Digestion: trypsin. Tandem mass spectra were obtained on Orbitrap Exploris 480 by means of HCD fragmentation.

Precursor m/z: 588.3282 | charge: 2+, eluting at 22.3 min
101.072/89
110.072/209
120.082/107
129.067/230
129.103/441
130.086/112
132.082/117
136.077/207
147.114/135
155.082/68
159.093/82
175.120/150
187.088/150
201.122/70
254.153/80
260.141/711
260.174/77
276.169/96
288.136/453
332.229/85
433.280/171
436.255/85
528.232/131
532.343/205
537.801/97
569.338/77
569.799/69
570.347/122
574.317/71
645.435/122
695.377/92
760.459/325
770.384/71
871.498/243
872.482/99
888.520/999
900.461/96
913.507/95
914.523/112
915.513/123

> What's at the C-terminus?
Lysine [K].

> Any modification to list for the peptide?
Negative.

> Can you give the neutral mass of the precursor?
Neutral mass: 1174.642 Da; formula: (m/z − 1.00728) × 2.

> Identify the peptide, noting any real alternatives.
TWQDIVTGKK (0.99)

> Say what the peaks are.
147.114 y1, 332.229 y3, 433.280 y4, 532.343 y5, 645.435 y6, 760.459 y7, 888.520 y8, 537.801 y9++, 288.136 b2, 129.103 y1-H2O, 130.086 y1-NH3, 871.498 y8-NH3, 436.255 y8-NH3++, 260.141 a2, 201.122 internal VT, 101.072 imm Q, 159.093 imm W

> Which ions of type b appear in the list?
b2.